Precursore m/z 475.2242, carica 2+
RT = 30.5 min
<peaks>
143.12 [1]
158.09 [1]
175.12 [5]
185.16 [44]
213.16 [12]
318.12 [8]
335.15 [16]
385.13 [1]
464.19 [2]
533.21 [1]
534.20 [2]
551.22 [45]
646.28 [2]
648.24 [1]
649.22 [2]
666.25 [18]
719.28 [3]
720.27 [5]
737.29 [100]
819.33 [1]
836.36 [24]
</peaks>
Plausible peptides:
#1 IVADSEC(cam)R 99%
Modifications: carbamidomethylation on C7 | Elemental formula: C37H64N12O15S | Explained intensity: 99% | Bond coverage: 7 of 7 | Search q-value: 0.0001 | Source protein: Sestrin-2 (SESN2, P58004)
Peak labels:
737.29	y6
551.22	y4
185.16	a2
836.36	y7
666.25	y5
335.15	y2
213.16	b2
318.12	y2-NH3
175.12	y1
720.27	y6-NH3
719.28	y6-H2O
649.22	y5-NH3
534.20	y4-NH3
464.19	y3
158.09	y1-NH3
533.21	y4-H2O
648.24	y5-H2O
819.33	y7-NH3

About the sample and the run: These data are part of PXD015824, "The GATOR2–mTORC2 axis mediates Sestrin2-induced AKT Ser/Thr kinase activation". The biological source of the sample is Homo sapiens. Recorded for this sample: strain: HepG2; material: cell lysate; extract: anti-Flag pull-down; time: 24 h after adenovirus. The proteins were cleaved with trypsin. The spectra come from Orbitrap Fusion, and fragmentation was by HCD.